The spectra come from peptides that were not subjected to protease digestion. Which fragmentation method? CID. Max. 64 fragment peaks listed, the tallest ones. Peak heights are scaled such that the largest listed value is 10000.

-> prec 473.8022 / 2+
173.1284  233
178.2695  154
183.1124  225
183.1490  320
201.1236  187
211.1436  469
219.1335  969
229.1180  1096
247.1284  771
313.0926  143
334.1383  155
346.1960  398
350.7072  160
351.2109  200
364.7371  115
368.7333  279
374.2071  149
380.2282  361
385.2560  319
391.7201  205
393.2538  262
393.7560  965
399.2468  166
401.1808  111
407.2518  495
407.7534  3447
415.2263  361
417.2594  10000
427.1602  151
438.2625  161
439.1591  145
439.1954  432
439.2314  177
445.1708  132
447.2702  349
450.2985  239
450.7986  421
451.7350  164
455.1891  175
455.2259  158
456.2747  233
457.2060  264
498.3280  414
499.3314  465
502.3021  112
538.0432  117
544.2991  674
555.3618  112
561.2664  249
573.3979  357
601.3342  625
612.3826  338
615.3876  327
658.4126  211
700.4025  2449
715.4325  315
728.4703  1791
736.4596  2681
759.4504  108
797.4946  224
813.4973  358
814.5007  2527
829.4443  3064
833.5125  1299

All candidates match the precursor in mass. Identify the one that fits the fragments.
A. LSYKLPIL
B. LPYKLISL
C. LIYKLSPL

B. Count the b and y ions that match: 3 for A, 12 for B and 2 for C.

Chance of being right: 99%
Peak annotations: 183.1490 a2; 201.1236 y2-H2O; 211.1436 b2; 219.1335 y2; 364.7371 b6^2; 368.7333 y6^2; 374.2071 b3; 399.2468 b7-H2O^2; 417.2594 y7^2; 502.3021 b4; 573.3979 y5; 615.3876 b5; 728.4703 b6; 736.4596 y6; 797.4946 b7-H2O; 833.5125 y7
Another precursor seems to contribute: LPYQVVEV, 2+, precursor 473.77. Ions: 247.1284 y2; 346.1960 y3; 601.3342 b5; 700.4025 b6; 829.4443 b7